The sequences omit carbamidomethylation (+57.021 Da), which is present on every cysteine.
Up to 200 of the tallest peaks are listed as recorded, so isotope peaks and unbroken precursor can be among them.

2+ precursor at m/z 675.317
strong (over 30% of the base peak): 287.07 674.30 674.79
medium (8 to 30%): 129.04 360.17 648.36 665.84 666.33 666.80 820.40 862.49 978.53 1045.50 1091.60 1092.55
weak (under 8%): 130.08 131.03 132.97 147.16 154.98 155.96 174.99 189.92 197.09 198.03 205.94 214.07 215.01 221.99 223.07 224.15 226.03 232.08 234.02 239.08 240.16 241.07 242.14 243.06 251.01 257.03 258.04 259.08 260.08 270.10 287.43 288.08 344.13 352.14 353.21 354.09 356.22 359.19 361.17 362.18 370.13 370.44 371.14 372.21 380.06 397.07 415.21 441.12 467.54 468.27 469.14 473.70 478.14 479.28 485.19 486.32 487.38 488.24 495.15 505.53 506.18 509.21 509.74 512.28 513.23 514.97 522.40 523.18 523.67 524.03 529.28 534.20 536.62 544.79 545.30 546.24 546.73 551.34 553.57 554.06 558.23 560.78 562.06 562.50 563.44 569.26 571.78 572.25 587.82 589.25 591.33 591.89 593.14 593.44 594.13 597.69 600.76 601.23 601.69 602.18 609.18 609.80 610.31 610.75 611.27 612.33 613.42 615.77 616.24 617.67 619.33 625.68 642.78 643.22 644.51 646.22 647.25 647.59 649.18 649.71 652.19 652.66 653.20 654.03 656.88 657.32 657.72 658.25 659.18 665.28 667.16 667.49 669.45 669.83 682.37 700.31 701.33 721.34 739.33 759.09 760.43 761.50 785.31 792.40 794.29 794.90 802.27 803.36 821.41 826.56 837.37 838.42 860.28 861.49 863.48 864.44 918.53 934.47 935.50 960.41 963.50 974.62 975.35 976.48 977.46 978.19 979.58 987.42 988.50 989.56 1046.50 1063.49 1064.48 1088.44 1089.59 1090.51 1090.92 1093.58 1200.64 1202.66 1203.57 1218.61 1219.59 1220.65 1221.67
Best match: EPCHSKVPQPGN
Assignment confidence: 0.99
Cleavages seen: 7 of 11 | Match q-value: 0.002 | Protein's organism: Homo sapiens | Cleavage: one end was not made by the enzyme | Order taken from the database: P2-C3, S5-V7, P10-G11
Peak assignments: 287.07 y3; 666.33 precursor-H2O++; 1045.50 b9-H2O; 820.40 b7-H2O; 610.75 y11++; 512.28 y5; 1063.49 b9; 838.42 b7; 495.15 y5-NH3; 132.97 y1; 524.03 b4; 513.23 y5 iso1; 1064.48 b9 iso1; 963.50 y9; 506.18 b4-H2O; 415.21 y4

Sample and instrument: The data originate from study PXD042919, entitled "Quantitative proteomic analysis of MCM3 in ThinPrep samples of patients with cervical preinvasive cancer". The analysed material came from Homo sapiens. Recorded for this sample: material: cervical cytology cells (ThinPrep liquid-based sample); method: Orbitrap Fusion, DDA. Digested with trypsin. The fragment scans are low resolution (about ±0.5 m/z).